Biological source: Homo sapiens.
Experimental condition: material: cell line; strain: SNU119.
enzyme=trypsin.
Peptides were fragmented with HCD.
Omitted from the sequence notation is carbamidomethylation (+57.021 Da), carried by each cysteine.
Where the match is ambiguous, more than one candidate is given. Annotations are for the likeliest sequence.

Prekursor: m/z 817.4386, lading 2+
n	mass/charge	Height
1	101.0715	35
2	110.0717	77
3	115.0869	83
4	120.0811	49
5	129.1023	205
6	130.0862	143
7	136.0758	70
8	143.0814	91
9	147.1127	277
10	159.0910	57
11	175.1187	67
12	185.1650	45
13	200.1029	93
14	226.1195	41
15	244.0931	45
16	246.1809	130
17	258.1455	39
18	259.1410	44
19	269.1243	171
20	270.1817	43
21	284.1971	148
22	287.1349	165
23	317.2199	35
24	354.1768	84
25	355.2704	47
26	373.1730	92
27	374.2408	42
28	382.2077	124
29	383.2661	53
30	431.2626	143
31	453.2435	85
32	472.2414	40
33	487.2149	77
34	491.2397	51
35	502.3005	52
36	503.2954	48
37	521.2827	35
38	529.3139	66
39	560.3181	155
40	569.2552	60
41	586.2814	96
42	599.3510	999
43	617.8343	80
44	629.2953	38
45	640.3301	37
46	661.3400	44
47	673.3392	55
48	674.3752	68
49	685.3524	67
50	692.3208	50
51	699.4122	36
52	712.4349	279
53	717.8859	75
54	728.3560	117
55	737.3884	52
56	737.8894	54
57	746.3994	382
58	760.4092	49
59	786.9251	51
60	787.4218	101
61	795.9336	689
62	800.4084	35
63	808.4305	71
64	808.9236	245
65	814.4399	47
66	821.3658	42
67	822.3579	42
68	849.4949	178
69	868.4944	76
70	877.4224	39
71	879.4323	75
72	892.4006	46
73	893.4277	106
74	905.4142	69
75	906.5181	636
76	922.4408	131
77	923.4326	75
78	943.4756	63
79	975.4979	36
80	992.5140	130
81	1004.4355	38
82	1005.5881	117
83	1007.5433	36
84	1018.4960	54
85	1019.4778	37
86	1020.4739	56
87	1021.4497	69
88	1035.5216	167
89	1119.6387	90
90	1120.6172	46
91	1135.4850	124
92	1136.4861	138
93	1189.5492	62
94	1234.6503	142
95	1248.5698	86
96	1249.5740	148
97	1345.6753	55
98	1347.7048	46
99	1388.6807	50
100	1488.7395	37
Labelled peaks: 147.1127 y1 +K | 246.1809 y2 +V | 317.2199 y3 +A | 374.2408 y4 +G | 431.2626 y5 +G | 502.3005 y6 +A | 599.3510 y7 +P | 712.4349 y8 +L | 849.4949 y9 +H | 906.5181 y10 +G | 1005.5881 y11 +V | 503.2954 y11++ | 1119.6387 y12 +N | 560.3181 y12++ | 1234.6503 y13 +D | 617.8343 y13++ | 674.3752 y14++ +L | 717.8859 y15++ +S | 746.3994 y16++ +G | 143.0814 b1 +[Carbamyl]-V | 200.1029 b2 +G | 287.1349 b3 +S | 629.2953 b6 +LDN | 728.3560 b7 +V | 922.4408 b9 +GH | 1035.5216 b10 +L | 1388.6807 b15 | 129.1023 y1-H2O | 130.0862 y1-NH3 | 737.3884 y16-H2O++ | 737.8894 y16-NH3++ | 269.1243 b3-H2O | 382.2077 b4-H2O | 905.4142 b9-NH3 | 1018.4960 b10-NH3 | 115.0869 a1 | 259.1410 a3 | 808.4305 prec-H2O++ | 808.9236 prec-NH3++ | 226.1195 internal PAG | 258.1455 internal GSL | 354.1768 internal PAGGA | 373.1730 internal GSLD | 453.2435 internal PAGGAV | 110.0717 Imm-H
Sequence: [Carbamyl]-VGSLDNVGHLPAGGAVK
Confidence: 0.99
Explained intensity: 62%
Backbone bonds with an ion: 16 of 16
Protein match: Microtubule-associated protein 4 (MAP4, P27816)
Measured neutral mass: 1632.863 Da
Residues whose order the peaks leave open: none